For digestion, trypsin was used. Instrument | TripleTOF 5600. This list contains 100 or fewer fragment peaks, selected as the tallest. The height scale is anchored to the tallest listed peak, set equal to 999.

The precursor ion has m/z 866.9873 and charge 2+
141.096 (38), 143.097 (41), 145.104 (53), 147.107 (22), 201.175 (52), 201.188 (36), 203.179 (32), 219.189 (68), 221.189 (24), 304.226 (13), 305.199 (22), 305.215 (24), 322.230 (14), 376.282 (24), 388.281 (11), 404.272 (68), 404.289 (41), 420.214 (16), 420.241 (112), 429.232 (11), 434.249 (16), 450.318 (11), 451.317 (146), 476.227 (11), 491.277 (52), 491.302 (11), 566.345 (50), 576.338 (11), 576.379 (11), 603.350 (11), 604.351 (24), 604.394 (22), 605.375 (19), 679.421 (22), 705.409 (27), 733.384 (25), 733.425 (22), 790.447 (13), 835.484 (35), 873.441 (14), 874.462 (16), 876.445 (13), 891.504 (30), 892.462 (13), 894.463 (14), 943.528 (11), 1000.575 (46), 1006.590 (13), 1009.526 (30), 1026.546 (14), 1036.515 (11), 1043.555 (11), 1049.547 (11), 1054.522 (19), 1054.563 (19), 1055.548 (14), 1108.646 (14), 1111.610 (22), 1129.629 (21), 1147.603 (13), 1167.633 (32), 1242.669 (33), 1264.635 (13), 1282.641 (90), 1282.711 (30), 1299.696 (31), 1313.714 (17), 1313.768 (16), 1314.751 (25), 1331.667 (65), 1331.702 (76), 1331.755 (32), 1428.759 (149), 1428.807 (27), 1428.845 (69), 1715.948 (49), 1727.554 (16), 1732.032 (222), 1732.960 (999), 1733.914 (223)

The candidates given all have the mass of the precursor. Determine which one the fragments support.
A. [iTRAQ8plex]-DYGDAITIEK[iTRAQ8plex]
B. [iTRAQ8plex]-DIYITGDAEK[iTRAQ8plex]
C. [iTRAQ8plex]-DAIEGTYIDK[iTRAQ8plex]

The answer is C. Matched ions (b and y): 4 for A, 4 for B and 13 for C.

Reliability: firm
Fragment assignments: 420.241 b1, 451.317 y1, 491.277 b2, 566.345 y2, 604.351 b3, 679.421 y3, 943.528 y5, 1000.575 y6, 1036.515 b7-H2O, 1054.522 b7, 1111.610 y7-H2O, 1167.633 b8, 1242.669 y8, 1264.635 b9-H2O, 1282.641 b9, 1313.714 y9, 1732.960 precursor